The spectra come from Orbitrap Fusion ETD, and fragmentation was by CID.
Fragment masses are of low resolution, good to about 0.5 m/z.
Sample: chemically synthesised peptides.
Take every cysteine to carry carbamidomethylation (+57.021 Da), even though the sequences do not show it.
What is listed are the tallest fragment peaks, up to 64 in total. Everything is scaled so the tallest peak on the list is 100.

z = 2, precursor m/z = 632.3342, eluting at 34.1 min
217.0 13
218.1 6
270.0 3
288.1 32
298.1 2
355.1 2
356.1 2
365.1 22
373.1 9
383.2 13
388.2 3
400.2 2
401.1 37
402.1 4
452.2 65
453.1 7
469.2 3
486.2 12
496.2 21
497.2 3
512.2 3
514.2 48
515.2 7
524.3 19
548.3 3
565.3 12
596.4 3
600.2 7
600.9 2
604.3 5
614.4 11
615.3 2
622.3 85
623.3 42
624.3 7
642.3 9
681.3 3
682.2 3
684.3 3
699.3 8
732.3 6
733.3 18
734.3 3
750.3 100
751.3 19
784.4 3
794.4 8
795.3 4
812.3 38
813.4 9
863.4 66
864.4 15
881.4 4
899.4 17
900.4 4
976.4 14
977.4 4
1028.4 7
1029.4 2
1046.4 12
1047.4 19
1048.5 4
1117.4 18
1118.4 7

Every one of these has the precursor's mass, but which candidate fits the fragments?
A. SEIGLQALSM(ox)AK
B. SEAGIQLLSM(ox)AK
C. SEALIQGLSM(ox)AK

C fits best.

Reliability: very strong, 99%
Fragment assignments:
- 218.1: y2 +AK
- 365.1: y3 +M(ox)
- 452.2: y4 +S
- 565.3: y5 +L
- 622.3: y6 +G
- 750.3: y7 +Q
- 863.4: y8 +I
- 976.4: y9 +L
- 1047.4: y10 +A
- 524.3: y10^2+
- 217.0: b2 +SE
- 288.1: b3 +A
- 401.1: b4 +L
- 514.2: b5 +I
- 642.3: b6 +Q
- 699.3: b7 +G
- 812.3: b8 +L
- 899.4: b9 +S
- 1046.4: b10 +M(ox)
- 1117.4: b11 +A
- 604.3: y6-18
- 732.3: y7-18
- 733.3: y7-17
- 270.0: b3-18
- 383.2: b4-18
- 496.2: b5-18
- 681.3: b7-18
- 794.4: b8-18
- 881.4: b9-18
- 1028.4: b10-18
- 373.1: a4
- 486.2: a5
- 784.4: a8
- 402.1: b4 isotope
- 453.1: y4 isotope
- 515.2: b5 isotope
- 734.3: y7-17 isotope
- 751.3: y7 isotope
- 813.4: b8 isotope
- 864.4: y8 isotope
- 900.4: b9 isotope
- 977.4: y9 isotope
- 1048.5: y10 isotope
- 1118.4: b11 isotope